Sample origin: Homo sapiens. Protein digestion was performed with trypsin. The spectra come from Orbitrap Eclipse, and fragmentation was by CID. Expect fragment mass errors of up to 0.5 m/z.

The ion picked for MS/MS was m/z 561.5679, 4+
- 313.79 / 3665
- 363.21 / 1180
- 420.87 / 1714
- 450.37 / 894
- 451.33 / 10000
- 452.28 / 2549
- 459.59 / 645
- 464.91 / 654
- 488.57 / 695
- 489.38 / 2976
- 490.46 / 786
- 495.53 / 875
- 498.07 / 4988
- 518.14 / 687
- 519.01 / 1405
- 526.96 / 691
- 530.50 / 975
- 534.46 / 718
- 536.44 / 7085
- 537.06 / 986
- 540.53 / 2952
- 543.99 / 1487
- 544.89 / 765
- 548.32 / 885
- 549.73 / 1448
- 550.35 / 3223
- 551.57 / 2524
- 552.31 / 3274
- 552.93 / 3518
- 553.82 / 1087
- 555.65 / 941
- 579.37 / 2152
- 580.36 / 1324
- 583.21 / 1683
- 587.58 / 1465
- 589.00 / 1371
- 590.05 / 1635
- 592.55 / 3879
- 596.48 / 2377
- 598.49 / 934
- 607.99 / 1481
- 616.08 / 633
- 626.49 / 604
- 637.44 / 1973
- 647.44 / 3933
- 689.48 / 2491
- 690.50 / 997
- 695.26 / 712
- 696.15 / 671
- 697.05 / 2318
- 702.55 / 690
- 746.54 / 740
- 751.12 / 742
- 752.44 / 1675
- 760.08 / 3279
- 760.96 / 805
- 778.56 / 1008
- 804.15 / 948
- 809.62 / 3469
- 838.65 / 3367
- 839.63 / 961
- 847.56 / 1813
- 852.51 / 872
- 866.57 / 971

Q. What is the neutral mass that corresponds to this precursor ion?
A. 2242.242 Da = 4 × (m/z − 1.00728).

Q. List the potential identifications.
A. [TMTpro]-ALHVDITHWNDSVK[TMTpro] (prob. 0.99)

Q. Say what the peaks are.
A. y1 (451.33), y2 (550.35), y3 (637.44), y4 (752.44), y5 (866.57), y6^2 (526.96), y9^2 (702.55), y10^2 (760.08), y11^2 (809.62), b2 (489.38), b3 (626.49), b3^2 (313.79), b4^2 (363.21), b5^2 (420.87), b8^2 (596.48), b9^2 (689.48), b10^2 (746.54), b10^3 (498.07), b11^2 (804.15), b11^3 (536.44), b12^2 (847.56), b7-H2O^2 (519.01), b12-H2O^2 (838.65), a3 or b13^3 (598.49), y1+i (452.28), b2+i (490.46)